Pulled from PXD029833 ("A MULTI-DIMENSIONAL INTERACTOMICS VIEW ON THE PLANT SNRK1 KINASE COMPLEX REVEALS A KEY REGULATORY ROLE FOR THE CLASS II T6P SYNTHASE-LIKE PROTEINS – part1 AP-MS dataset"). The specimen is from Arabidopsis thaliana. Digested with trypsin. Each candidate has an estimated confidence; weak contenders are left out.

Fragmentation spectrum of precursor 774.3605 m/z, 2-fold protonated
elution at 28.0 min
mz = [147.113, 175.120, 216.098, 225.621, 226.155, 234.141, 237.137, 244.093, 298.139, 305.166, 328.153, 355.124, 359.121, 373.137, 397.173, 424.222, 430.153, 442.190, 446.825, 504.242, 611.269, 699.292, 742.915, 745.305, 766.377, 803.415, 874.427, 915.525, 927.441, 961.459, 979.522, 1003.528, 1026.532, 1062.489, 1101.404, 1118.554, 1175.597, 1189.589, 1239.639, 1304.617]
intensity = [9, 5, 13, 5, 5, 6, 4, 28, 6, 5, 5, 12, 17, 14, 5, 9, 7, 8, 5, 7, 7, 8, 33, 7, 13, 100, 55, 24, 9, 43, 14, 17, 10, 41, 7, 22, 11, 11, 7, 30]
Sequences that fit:
- NEDADSLPETSEIK (very likely)
Mods: none; Theoretical neutral mass: 1546.6999 Da; Error: +4.3 ppm; Matched intensity: 41%; Observed mass: 1546.706 Da; Order taken from the database: N1-E2, S6-L7, P8-I13
Peak identities: 147.113: y(1) +K, 803.415: y(7), 1003.528: y(9) +SL, 1118.554: y(10) +D, 1189.589: y(11) +A, 1304.617: y(12) +D, 244.093: b(2) +NE, 359.121: b(3) +D, 430.153: b(4) +A, 745.305: b(7) +DSL, 216.098: a(2), 328.153: int PET
Probably mixed in: SGPAEKPM(ox)IVVNYK (2+, m/z 774.91): 424.222: y(3), 442.190: b(5), 979.522: y(8), 1026.532: b(10), 1239.639: b(12)